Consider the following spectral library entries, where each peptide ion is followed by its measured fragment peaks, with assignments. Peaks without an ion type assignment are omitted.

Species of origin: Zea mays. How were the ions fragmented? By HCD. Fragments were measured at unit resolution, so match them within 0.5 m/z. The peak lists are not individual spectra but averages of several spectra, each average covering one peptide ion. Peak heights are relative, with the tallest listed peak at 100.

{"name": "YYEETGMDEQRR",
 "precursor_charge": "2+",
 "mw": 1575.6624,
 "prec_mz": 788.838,
 "masses": [175.06,299.09,327.18,331.17,442.19,446.46,456.12,459.27,496.71,561.09,571.35,588.21,626.01,686.31,780.00,874.37,875.41,975.42,1104.47,1233.54],
 "heights": [64,100,43,19,15,16,23,15,38,23,22,44,29,17,57,30,13,21,21,17],
 "ann": ["y1","a2","b2","y2","y3-17","y7^2","b3","y3","y8^2","y9^2","y4-17","y4","y10^2","b5","precursor-18^2","b7","b7+i","y8-17","y9-17","y10-17"]}
Match confidence: 99%

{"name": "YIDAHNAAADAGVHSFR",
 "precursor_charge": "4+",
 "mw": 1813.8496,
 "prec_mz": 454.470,
 "masses": [136.00,175.17,249.18,323.28,387.43,409.31,410.30,546.41,551.43,645.44,702.47,773.50,888.53,959.54],
 "heights": [100,17,30,7,21,33,10,37,8,7,15,11,10,8],
 "ann": ["immonium Y","y1","a2","y5^2","y7^2","y3","y3+i","y4","y11^2 or y16^3","y5","y6","y7","y8","y9"]}
Match confidence: 99%